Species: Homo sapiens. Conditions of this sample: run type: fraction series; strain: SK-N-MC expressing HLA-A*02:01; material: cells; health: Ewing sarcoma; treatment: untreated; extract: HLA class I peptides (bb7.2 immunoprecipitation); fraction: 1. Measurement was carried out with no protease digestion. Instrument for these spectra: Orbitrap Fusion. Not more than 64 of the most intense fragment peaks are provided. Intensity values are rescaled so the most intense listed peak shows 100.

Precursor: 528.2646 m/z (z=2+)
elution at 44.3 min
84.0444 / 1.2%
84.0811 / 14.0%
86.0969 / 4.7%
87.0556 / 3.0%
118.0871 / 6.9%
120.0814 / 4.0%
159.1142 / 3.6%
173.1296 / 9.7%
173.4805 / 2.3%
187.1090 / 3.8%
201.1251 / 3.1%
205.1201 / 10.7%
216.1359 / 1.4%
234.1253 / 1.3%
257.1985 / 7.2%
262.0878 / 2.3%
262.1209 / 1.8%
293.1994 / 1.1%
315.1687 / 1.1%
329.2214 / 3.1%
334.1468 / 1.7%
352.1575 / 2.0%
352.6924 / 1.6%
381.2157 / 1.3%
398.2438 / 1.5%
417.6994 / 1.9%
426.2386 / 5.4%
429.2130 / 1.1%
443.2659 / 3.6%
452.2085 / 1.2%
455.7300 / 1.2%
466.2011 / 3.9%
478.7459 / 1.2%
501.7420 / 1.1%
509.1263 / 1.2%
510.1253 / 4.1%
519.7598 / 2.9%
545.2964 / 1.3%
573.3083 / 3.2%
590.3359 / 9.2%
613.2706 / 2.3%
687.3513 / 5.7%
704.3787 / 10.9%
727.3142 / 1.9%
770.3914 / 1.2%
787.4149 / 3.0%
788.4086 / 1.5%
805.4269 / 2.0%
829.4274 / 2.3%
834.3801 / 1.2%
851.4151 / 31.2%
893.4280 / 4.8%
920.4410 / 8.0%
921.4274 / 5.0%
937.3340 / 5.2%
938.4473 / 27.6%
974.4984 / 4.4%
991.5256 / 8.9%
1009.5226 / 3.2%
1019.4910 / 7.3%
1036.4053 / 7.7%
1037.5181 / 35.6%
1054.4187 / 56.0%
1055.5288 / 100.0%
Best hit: KSLNFNM[Oxidation]SV
Confidence in the match: 0.99
Next best: none found
PTMs: oxidation on M7 | Elemental formula: C45H74N12O15S | Precursor error: +2.8 ppm | Matched intensity: 60% | Bond coverage: 7 of 8 | From protein: Serine-threonine kinase receptor-associated protein (STRAP, Q9Y3F4) | Protein positions: 178-186 | Precursor neutral mass: 1054.515 Da
Fragment matches: y1 at 118.0871, y2 at 205.1201, y3 at 352.1575, y4 at 466.2011, y5 at 613.2706, y6 at 727.3142, b2 at 216.1359, b3 at 329.2214, b4 at 443.2659, b5 at 590.3359, b6 at 704.3787, b6(2+) at 352.6924, b7 at 851.4151, b8 at 938.4473, y2-H2O at 187.1090, y3-H2O at 334.1468, b4-NH3 at 426.2386, b5-NH3 at 573.3083, b6-NH3 at 687.3513, b7-CH4SO at 787.4149, b7-NH3(2+) at 417.6994, b8-H2O at 920.4410, b8-NH3 at 921.4274, p-NH3(2+) at 519.7598, p at 1055.5288, internal-SLN at 315.1687, imm. K-NH3 at 84.0811, imm. L/I at 86.0969, imm. N at 87.0556, imm. F at 120.0814